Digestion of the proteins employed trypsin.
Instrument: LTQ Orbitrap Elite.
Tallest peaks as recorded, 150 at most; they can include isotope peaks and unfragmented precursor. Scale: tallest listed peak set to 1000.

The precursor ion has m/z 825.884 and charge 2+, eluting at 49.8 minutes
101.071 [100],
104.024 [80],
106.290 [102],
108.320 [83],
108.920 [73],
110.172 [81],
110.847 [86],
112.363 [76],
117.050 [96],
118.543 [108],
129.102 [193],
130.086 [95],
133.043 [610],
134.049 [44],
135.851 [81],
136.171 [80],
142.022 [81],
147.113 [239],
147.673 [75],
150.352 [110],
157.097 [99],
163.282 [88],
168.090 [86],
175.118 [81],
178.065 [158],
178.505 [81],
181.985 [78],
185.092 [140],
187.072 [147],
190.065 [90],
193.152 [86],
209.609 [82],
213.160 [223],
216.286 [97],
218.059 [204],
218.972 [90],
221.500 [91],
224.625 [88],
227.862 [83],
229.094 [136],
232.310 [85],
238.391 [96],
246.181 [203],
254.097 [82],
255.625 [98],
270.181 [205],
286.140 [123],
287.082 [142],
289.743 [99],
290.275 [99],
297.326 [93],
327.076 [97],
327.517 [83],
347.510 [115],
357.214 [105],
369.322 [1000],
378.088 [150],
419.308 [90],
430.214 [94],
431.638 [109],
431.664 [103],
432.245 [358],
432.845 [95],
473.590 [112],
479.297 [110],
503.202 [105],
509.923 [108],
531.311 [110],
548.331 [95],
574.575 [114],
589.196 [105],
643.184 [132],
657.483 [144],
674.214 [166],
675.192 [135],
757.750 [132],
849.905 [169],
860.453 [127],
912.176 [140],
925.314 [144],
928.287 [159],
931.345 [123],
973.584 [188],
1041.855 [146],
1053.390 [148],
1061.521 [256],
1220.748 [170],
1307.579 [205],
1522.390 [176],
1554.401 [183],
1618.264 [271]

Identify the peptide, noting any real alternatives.
LVGC[Carbamidomethyl]C[Carbamidomethyl]GSGTNNVGEVK (near certain)

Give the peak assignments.
133.043 C(cam) immonium
432.245 y4
1061.521 y11
147.113 y1
213.160 b2
270.181 b3
246.181 y2
129.102 y1-H2O
860.453 y8
531.311 y5
357.214 y3-H2O
130.086 y1-NH3
430.214 b4

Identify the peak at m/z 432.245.
At m/z 432.245 the ion is y4, which denotes the last 4 residues (GEVK), charge 1+.

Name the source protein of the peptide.
BTB domain-containing protein (MGAL_10B046751, A0A8B6D188), residues 223 to 238.

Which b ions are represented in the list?
b2, b3 and b4.